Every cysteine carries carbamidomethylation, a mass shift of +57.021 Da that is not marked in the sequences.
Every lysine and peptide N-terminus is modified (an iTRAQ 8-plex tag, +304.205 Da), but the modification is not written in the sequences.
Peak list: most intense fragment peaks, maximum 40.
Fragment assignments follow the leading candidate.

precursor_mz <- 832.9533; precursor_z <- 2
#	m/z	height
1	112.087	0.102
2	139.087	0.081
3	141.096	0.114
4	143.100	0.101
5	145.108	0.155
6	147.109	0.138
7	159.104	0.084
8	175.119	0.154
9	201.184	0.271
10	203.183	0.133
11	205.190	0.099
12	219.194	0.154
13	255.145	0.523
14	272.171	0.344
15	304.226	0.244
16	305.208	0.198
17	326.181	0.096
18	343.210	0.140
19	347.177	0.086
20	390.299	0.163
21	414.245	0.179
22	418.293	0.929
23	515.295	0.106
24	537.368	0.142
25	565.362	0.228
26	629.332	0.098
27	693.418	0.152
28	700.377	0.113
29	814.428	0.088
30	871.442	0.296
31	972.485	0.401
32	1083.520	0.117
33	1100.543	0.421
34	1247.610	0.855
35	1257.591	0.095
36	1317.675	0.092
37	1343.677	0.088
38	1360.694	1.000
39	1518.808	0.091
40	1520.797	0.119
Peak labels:
- 175.12: y1 +R
- 272.17: y2 +P
- 343.21: y3 +A
- 414.25: y4 +A
- 515.30: y5 +T
- 629.33: y6 +N
- 700.38: y7 +A
- 814.43: y8 +N
- 871.44: y9 +G
- 972.49: y10 +T
- 1100.54: y11 +Q
- 1247.61: y12 +F
- 418.29: b1 +L
- 565.36: b2 +F
- 693.42: b3 +Q
- 255.15: y2-NH3
- 326.18: y3-NH3
- 1083.52: y11-NH3
- 390.30: a1
- 537.37: a2
- 112.09: imm(R-NH3)
Top candidate: LFQTGNANTAAPR
ID confidence: 0.99
Could also be: none found
Mods: only the fixed ones
Calculated mass: 1663.8949 Da
Bond coverage: 12 of 12
Organism: Phaeodactylum tricornutum

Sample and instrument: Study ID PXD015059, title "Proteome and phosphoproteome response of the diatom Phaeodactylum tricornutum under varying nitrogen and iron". The sample analysed here came from Phaeodactylum tricornutum. Recorded for this sample: material: cells. Proteolytic enzyme: trypsin. Spectrometer: LTQ Orbitrap Velos.